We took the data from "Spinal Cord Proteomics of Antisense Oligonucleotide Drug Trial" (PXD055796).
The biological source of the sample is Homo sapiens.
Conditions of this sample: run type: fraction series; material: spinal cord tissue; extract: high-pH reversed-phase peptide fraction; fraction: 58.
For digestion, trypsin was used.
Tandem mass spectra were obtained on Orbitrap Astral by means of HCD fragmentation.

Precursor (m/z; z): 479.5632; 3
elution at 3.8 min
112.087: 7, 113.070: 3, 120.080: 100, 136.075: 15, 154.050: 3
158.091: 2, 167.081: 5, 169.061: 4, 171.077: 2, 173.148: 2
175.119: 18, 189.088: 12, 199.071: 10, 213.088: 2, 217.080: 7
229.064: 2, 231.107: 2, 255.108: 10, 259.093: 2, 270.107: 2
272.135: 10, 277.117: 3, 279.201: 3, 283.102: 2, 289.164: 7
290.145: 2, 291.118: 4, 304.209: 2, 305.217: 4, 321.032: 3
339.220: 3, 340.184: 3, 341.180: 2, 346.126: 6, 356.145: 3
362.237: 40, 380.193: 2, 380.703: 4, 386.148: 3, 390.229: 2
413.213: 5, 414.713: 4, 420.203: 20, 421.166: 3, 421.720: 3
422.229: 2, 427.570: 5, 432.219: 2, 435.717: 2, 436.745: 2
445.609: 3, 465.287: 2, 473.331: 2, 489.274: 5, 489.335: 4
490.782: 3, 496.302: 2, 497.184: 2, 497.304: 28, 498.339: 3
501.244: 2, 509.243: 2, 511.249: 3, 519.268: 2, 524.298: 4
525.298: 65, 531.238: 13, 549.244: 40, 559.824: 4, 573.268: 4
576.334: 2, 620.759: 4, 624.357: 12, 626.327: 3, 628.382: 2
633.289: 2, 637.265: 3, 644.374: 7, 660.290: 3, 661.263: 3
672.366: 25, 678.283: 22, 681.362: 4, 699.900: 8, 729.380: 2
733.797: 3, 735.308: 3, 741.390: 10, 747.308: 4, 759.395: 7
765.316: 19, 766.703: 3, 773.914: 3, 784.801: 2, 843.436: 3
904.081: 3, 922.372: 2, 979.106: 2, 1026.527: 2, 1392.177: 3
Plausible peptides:
1. (tmtpro)-GYFSEEMNR [99%]
PTMs: a TMTpro tag on the N-terminus | Bond coverage: 8 of 8 | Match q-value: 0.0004 | Measured neutral mass: 1435.668 Da
Matched peaks:
120.080 → immonium F
525.298 → b2
362.237 → b1
549.244 → y4
497.304 → a2
672.366 → b3
678.283 → y5
420.203 → y3
765.316 → y6
175.119 → y1
136.075 → immonium Y
531.238 → y4-H2O
189.088 → int. SE-CO
741.390 → b4-H2O
272.135 → y2-NH3
199.071 → int. SE-H2O
759.395 → b4
112.087 → immonium R-NH3
289.164 → y2
644.374 → a3
217.080 → int. SE
346.126 → int. SEE
747.308 → y6-H2O
661.263 → y5-NH3
158.091 → y1-NH3
259.093 → int. EE